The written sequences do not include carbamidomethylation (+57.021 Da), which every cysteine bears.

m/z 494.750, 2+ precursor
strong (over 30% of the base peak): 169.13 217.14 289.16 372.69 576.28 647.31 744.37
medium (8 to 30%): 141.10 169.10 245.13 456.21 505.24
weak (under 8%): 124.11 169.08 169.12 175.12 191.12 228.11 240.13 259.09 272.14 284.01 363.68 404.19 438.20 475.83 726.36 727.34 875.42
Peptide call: IMPAATDNR
Certainty: confident, 99%
Modifications: none
Elemental formula: C40H69N13O14S
Calculated mass: 987.4808 Da
Source protein: Aminoacylase-1 (ACY1, Q03154)
Protein positions: 342-350
Observed mass: 987.485 Da
Interpreted peaks: 141.10 = int PA-28, 169.10 = int PA, 175.12 = y1, 217.14 = a2, 240.13 = int PAA, 245.13 = b2, 272.14 = y2-17, 289.16 = y2, 363.68 = y7-18^2, 372.69 = y7^2, 404.19 = y3, 438.20 = y8^2, 456.21 = int PAATD, 505.24 = y4, 576.28 = y5, 647.31 = y6, 726.36 = y7-18, 727.34 = y7-17, 744.37 = y7, 875.42 = y8

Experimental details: The sample was obtained from Homo sapiens. Peptide fragmentation: HCD.